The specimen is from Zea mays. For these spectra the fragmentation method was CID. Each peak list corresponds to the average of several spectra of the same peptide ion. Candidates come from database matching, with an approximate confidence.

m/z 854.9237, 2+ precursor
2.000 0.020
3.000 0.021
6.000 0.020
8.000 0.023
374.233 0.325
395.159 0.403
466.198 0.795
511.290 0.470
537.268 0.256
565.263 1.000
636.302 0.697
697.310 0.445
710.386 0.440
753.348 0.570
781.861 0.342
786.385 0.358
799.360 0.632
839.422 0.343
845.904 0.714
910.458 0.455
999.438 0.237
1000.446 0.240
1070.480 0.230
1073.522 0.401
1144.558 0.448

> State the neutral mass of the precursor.
It is 1707.833 Da, since (m/z − 1.00728) × 2 gives that value.

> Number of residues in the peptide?
It has 17 residues.

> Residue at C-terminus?
Lysine (K)

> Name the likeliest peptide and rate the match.
HGAEAVAYAEAQHGIGK (0.99)

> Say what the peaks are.
y4 374.23
y5 511.29
y7 710.39
y8 839.42
y9 910.46
y10 1073.52
y10(2+) 537.27
y11 1144.56
y16(2+) 786.39
b4 395.16
b5 466.20
b6 565.26
b7 636.30
b8 799.36
b10 999.44
b11 1070.48
b15(2+) 753.35
b16(2+) 781.86
prec-H2O(2+) 845.90
b10 13C 1000.45